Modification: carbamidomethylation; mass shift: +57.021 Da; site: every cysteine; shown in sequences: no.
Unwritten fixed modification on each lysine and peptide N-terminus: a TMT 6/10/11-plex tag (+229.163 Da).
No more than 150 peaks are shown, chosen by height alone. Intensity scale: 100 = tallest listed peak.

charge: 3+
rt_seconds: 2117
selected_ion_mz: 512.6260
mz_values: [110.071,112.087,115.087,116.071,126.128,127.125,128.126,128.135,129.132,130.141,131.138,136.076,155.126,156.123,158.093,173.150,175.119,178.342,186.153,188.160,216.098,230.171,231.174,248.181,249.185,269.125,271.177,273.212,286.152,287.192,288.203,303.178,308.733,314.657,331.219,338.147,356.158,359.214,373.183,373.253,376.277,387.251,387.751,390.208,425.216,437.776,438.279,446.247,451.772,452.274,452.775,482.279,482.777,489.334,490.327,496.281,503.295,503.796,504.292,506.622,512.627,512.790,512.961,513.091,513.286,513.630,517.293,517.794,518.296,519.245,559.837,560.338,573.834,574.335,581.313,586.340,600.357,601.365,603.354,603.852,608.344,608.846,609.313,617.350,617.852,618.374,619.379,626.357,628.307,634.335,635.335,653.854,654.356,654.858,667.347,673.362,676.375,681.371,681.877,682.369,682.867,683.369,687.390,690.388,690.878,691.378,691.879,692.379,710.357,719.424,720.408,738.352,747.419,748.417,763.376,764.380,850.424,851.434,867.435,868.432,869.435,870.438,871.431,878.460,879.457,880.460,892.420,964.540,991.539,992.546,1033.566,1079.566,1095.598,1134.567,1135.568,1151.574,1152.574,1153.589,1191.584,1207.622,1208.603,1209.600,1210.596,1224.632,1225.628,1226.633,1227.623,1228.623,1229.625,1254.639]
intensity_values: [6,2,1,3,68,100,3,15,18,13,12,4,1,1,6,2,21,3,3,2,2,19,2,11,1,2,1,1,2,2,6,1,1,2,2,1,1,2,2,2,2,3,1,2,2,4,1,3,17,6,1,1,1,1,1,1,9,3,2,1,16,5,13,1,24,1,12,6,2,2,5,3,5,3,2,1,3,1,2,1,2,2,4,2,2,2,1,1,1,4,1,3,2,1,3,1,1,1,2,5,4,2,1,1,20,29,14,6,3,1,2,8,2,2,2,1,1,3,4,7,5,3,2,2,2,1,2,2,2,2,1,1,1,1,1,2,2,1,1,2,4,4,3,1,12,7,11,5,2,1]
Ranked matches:
* GKEEMLSQR | near certain
Modified residues: only the fixed ones
Formula: C59[13C]8H116N16[15N]2O20S
Explained intensity: 53%
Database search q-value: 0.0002
Organism: Homo sapiens
Precursor neutral mass: 1534.856 Da
Order taken from the database: none
Fragment assignments: 175.12 = y1, 303.18 = y2, 390.21 = y3, 503.30 = y4, 634.34 = y5, 763.38 = y6, 892.42 = y7, 287.19 = b1, 387.25 = b3++, 451.77 = b4++, 1033.57 = b5, 517.29 = b5++, 573.83 = b6++, 617.35 = b7++, 158.09 = y1-NH3, 286.15 = y2-NH3, 373.18 = y3-NH3, 608.34 = b7-H2O++, 506.62 = parent-H2O+++, 512.63 = parent+++, 112.09 = imm. R-NH3, 230.17 = tag ion, 126.13 = reporter, 127.13 = reporter, 128.13 = reporter, 128.14 = reporter, 129.13 = reporter, 130.14 = reporter, 131.14 = reporter, 231.17 = tag ion 13C, 387.75 = b3++ 13C, 452.27 = b4++ 13C, 452.78 = b4++ 13C2, 512.96 = parent+++ 13C, 517.79 = b5++ 13C, 518.30 = b5++ 13C2, 574.34 = b6++ 13C, 608.85 = b7-H2O++ 13C, 617.85 = b7++ 13C, 635.34 = y5 13C, 764.38 = y6 13C

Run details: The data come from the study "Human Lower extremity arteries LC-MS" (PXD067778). The material is from Homo sapiens. Lower extremity artery tissue from amputations; proteins digested and TMT6-labelled, pooled, analysed by LC-MS/MS on a TripleTOF 5600 with a 95 min gradient, two repeat injections. Experimental condition: material: lower extremity artery. Digestion of the proteins employed trypsin. Spectra were recorded on TripleTOF 5600 using HCD fragmentation.